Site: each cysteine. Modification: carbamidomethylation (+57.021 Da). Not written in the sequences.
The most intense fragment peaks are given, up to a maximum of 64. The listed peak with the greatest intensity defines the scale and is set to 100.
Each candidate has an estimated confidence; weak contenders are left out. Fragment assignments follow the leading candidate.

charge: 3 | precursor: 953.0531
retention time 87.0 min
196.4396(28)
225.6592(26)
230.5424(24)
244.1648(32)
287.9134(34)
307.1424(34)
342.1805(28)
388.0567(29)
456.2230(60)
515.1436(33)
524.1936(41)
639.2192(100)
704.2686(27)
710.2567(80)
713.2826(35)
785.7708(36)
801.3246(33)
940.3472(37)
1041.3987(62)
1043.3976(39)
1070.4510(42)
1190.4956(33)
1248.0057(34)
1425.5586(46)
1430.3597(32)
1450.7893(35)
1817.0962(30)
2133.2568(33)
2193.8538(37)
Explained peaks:
639.2192 → y5
710.2567 → y6
1041.3987 → y9
456.2230 → internal-PPFN
1425.5586 → y13
524.1936 → y4
940.3472 → y8
713.2826 → y13++
307.1424 → y2
1248.0057 → y22++
801.3246 → b7-NH3
342.1805 → internal-PPF
Putative peptide: TTCPPFNPLDCEPGTETTEAN[Deamidated]GCCK, probability 0.90
Mass error: +1.0 ppm
Matched intensity: 52%
Protein match: Uncharacterized protein (A0A671UBK6)
Measured neutral mass: 2856.137 Da

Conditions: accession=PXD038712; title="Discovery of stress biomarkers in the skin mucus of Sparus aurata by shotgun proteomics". This sample is of Sparus aurata origin. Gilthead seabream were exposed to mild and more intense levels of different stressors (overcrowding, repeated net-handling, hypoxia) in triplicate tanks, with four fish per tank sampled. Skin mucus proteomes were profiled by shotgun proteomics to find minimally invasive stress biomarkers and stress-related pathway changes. The sample: material: skin mucus; treatment: hypoxia. Proteins were digested with trypsin. The instrument used was Q Exactive.